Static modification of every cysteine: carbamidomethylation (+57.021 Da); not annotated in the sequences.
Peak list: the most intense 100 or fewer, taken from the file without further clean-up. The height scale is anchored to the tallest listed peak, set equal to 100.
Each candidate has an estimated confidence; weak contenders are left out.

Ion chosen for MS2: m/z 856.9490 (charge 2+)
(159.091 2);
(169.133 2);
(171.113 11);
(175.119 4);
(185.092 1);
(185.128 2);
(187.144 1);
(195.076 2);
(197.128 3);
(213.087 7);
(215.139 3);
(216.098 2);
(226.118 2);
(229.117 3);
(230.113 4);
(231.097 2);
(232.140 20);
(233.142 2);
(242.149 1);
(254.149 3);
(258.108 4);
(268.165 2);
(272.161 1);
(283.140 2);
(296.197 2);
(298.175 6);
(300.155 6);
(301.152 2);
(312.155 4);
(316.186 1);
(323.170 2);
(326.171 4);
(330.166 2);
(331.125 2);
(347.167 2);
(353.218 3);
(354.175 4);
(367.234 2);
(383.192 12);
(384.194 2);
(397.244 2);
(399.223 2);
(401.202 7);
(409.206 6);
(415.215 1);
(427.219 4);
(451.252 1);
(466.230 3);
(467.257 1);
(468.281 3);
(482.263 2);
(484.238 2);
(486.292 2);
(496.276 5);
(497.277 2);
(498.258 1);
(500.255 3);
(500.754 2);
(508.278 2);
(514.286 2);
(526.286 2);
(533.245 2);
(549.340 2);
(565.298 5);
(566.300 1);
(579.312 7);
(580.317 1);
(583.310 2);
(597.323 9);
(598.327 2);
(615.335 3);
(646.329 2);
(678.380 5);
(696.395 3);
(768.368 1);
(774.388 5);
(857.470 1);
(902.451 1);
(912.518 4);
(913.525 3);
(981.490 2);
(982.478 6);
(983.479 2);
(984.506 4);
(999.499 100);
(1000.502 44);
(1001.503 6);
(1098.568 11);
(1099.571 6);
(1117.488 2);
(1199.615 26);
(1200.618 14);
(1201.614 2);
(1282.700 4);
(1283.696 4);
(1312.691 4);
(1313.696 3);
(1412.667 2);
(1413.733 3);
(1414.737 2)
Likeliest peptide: AVETLTVPQGALWDGR
Confidence in the match: near certain
PTMs: none | Bonds covered: 13 of 15 | Residues the ladder does not order: A1-V2, G10-A11
Peaks accounted for:
| m/z | ion |
|---|---|
| 175.12 | y1 |
| 232.14 | y2 |
| 347.17 | y3 |
| 533.25 | y4 |
| 646.33 | y5 |
| 774.39 | y7 |
| 902.45 | y8 |
| 999.50 | y9 |
| 500.26 | y9^2+ |
| 1098.57 | y10 |
| 1199.62 | y11 |
| 1312.69 | y12 |
| 171.11 | b2 |
| 300.16 | b3 |
| 401.20 | b4 |
| 514.29 | b5 |
| 615.34 | b6 |
| 981.49 | y9-18 |
| 982.48 | y9-17 |
| 383.19 | b4-18 |
| 496.28 | b5-18 |
| 597.32 | b6-18 |
| 696.40 | b7-18 |
| 272.16 | a3 |
| 486.29 | a5 |
| 169.13 | internal VP-28 |
| 185.13 | internal AL |
| 187.14 | internal TL-28 |
| 197.13 | internal VP |
| 213.09 | internal ET-18 |
| 215.14 | internal TL |
| 226.12 | internal PQ |
| 229.12 | internal VE |
| 231.10 | internal ET |
| 242.15 | internal GAL |
| 283.14 | internal PQG |
| 298.18 | internal TVP |
| 312.16 | internal VET-18 |
| 316.19 | internal TLT |
| 330.17 | internal VET |
| 354.18 | internal PQGA |
| 467.26 | internal PQGAL |
| 159.09 | imm W |
| 233.14 | y2 M+1 |
| 384.19 | b4-18 M+1 |
| 497.28 | b5-18 M+1 |
| 500.75 | y9^2+ M+1 |
| 598.33 | b6-18 M+1 |
| 983.48 | y9-17 M+1 |
| 1000.50 | y9 M+1 |
| 1001.50 | y9 M+2 |
| 1099.57 | y10 M+1 |
| 1200.62 | y11 M+1 |
| 1201.61 | y11 M+2 |
| 1313.70 | y12 M+1 |

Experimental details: The study's record names Alteromonas macleodii and Ruegeria pomeroyi DSS-3. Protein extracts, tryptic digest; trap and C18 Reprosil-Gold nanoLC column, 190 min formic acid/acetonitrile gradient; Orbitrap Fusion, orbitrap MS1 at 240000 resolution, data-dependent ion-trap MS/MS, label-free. Experimental condition: strain: DSS-3; material: cells; medium: acetate. Cleavage enzyme: trypsin. The peptides were measured on Orbitrap Fusion.